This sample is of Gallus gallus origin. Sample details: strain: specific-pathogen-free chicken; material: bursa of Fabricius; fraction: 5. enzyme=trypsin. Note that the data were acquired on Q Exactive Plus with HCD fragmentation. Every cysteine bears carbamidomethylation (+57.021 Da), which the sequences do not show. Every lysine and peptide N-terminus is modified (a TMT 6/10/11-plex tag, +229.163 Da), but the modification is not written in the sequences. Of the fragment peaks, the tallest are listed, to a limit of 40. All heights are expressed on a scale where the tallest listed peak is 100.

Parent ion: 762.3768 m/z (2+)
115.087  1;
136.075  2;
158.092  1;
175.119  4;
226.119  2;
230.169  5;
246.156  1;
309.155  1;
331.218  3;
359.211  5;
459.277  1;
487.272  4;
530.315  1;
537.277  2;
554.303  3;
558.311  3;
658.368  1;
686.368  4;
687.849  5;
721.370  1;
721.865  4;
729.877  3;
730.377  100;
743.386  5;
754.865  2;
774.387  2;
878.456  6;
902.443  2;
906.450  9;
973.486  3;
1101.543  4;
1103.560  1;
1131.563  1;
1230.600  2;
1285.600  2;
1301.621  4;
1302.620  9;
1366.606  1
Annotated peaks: 136.075 imm. Y, 158.092 y1-NH3, 175.119 y1, 230.169 whole tag, 246.156 y2, 331.218 a1, 359.211 b1, 459.277 a2, 487.272 b2, 530.315 a3, 554.303 y5-CH4SO, 558.311 b3, 658.368 a4, 686.368 b4, 730.377 p-CH4SO++, 743.386 b5, 774.387 y7-CH4SO, 878.456 a6, 902.443 y8-CH4SO, 906.450 b6, 973.486 y9-CH4SO, 1101.543 y10-CH4SO, 1131.563 b8
Top hit: EQAQGYPQM[Oxidation]AR
Confidence in the match: 99%
Runners-up: n/a
Error: -0.7 ppm | Intensity explained: 81% | Bonds covered: 9 of 10 | From protein: Alpha-N-acetylgalactosaminidase (NAGA, Q90744) | Protein positions: 148-158 | Protein's organism: Gallus gallus | Observed mass: 1522.739 Da